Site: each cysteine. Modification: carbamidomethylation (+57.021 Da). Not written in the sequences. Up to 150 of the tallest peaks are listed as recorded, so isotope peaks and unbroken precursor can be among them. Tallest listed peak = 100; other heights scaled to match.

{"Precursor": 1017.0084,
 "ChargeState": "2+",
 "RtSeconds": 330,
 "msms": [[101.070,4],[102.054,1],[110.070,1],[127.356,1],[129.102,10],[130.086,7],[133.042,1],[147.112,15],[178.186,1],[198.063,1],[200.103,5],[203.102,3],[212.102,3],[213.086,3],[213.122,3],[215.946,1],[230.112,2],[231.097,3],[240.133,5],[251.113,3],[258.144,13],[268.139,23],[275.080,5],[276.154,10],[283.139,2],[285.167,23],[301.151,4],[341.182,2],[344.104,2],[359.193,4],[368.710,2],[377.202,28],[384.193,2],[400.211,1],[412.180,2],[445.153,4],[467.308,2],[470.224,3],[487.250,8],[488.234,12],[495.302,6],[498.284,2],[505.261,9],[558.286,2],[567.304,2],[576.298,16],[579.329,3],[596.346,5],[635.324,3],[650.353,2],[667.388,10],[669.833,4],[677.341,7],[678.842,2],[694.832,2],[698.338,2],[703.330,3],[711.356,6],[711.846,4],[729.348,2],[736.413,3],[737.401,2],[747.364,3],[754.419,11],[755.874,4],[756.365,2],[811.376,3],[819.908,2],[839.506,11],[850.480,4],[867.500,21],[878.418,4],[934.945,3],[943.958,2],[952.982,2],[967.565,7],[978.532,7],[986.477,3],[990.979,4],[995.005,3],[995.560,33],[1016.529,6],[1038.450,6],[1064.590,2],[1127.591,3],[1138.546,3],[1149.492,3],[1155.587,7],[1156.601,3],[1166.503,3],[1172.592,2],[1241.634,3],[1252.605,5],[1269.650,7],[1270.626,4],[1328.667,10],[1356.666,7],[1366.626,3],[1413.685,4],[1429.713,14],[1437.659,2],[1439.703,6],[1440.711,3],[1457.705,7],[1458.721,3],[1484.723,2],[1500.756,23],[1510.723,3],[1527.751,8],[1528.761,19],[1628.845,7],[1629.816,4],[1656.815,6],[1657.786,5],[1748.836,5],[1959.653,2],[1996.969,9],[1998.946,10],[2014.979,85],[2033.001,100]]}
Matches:
1. QRPLTASLQCNSTAQTEK [99%]
Elemental formula: C82H141N27O31S
Calculated monoisotopic mass: 2032.0008 Da
Error: +0.7 ppm
Explained intensity: 73%
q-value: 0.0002
Observed mass: 2032.002 Da
Fragment ions: 147.112 (y1 +K) | 276.154 (y2 +E) | 377.202 (y3 +T) | 505.261 (y4 +Q) | 576.298 (y5 +A) | 677.341 (y6 +T) | 878.418 (y8 +NS) | 1038.450 (y9 +C) | 1166.503 (y10 +Q) | 1366.626 (y12 +SL) | 1437.659 (y13 +A) | 1748.836 (y16 +PLT) | 952.982 (y17++ +R) | 285.167 (b2 +QR) | 495.302 (b4 +PL) | 596.346 (b5 +T) | 667.388 (b6 +A) | 754.419 (b7 +S) | 867.500 (b8 +L) | 995.560 (b9 +Q) | 498.284 (b9++) | 1155.587 (b10 +C) | 1269.650 (b11 +N) | 635.324 (b11++) | 1356.666 (b12 +S) | 678.842 (b12++) | 1457.705 (b13 +T) | 1528.761 (b14 +A) | 1656.815 (b15 +Q) | 943.958 (b17++ +TE) | 129.102 (y1-H2O) | 130.086 (y1-NH3) | 258.144 (y2-H2O) | 359.193 (y3-H2O) | 487.250 (y4-H2O) | 488.234 (y4-NH3) | 558.286 (y5-H2O) | 1149.492 (y10-NH3) | 268.139 (b2-NH3) | 579.329 (b5-NH3) | 650.353 (b6-NH3) | 736.413 (b7-H2O) | 737.401 (b7-NH3) | 850.480 (b8-NH3) | 978.532 (b9-NH3) | 1252.605 (b11-NH3) | 669.833 (b12-H2O++) | 1439.703 (b13-H2O) | 1510.723 (b14-H2O) | 755.874 (b14-H2O++) | 756.365 (b14-NH3++) | 819.908 (b15-H2O++) | 934.945 (b17-H2O++) | 101.070 (a1) | 467.308 (a4) | 839.506 (a8) | 967.565 (a9) | 1127.591 (a10) | 1241.634 (a11) | 1328.667 (a12) | 1429.713 (a13) | 1500.756 (a14) | 2033.001 (prec) | 200.103 (int(AQ)) | 203.102 (int(TE-CO)) | 212.102 (int(QT-H2O)) | 213.086 (int(TE-H2O)) | 230.112 (int(QT)) | 231.097 (int(TE)) | 275.080 (int(CN)) | 283.139 (int(TAQ-H2O)) | 301.151 (int(TAQ)) | 102.054 (immonium E) | 133.042 (immonium C(cam)) | 1440.711 (b13-H2O iso1) | 1458.721 (b13 iso1)

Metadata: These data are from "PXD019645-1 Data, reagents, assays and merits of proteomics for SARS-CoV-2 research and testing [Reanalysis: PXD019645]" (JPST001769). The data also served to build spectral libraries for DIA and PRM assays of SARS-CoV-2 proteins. Proteolysis: trypsin. The instrument used was Orbitrap Fusion Lumos.